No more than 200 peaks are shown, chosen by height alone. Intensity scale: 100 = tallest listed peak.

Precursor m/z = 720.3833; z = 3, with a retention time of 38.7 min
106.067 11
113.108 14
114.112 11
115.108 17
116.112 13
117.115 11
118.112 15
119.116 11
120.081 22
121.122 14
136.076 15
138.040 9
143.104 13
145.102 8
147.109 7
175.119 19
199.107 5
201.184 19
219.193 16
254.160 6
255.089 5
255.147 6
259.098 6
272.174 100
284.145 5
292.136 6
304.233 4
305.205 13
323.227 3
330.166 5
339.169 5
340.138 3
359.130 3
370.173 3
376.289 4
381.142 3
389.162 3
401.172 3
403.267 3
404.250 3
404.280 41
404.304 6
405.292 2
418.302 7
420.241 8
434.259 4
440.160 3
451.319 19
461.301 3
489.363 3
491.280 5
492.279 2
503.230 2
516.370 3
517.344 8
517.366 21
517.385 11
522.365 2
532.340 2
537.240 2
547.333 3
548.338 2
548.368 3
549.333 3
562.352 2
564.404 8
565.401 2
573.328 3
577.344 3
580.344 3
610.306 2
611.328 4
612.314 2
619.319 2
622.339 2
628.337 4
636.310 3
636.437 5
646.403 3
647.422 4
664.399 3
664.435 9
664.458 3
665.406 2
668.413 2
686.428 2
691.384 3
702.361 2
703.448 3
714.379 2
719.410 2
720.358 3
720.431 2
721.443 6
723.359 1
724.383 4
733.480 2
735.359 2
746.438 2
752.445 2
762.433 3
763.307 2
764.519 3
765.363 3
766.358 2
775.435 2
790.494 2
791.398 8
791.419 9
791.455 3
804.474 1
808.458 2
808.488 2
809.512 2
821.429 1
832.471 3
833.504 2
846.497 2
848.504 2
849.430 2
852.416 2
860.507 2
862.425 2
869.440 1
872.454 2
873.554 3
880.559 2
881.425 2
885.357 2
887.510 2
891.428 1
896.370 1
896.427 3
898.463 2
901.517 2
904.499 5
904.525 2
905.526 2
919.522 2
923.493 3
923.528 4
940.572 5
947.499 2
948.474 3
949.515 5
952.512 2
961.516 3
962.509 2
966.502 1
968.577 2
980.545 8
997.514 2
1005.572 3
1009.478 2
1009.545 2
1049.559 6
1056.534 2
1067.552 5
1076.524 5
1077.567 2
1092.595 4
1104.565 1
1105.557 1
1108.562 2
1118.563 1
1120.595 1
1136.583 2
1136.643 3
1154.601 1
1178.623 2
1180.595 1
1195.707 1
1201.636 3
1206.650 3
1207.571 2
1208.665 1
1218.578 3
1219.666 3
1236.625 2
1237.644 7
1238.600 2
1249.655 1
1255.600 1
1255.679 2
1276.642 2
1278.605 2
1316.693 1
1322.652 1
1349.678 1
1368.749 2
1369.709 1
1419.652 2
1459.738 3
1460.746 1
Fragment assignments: 272.174 is y2; 404.280 is b1; 517.366 is b2; 175.119 is y1; 115.108 is tag reporter; 118.112 is tag reporter; 136.076 is imm Y; 113.108 is tag reporter; 121.122 is tag reporter; 116.112 is tag reporter; 117.115 is tag reporter; 114.112 is tag reporter; 119.116 is tag reporter; 664.435 is b3; 980.545 is b7; 791.398 is y6; 1237.644 is b10-H2O; 255.147 is y2-NH3; 254.160 is y2-H2O; 1049.559 is b8-H2O; 1067.552 is b8; 636.437 is a3; 904.499 is y7; 628.337 is y5; 923.528 is b6; 376.289 is a1; 611.328 is y5-NH3; 489.363 is a2; 703.448 is b4-H2O; 370.173 is y3-NH3; 610.306 is y11-NH3++; 790.494 is b5-H2O; 714.379 is p-H2O+++; 1236.625 is y11; 808.488 is b5; 1368.749 is b11; 1136.583 is b9-H2O; 869.440 is y16-H2O++; 1154.601 is b9
Top hit: (itraq8)-VLFGSDGSSTLYQLDPR 0.99
Elemental formula: C89[13C]7H151N24[15N]O31
Mass error: +3.1 ppm
Matched intensity: 43%
Bond coverage: 13 of 16
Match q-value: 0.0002
Order not shown by the fragments: G4-S5, Q13-D15

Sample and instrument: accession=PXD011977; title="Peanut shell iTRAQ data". The sample was taken from Arachis hypogaea. Conditions of this sample: run type: fraction series; material: shell; extract: high-pH reversed-phase peptide fraction; itraq channels: mixed treatment conditions. Digestion: trypsin. The data come from TripleTOF 5600.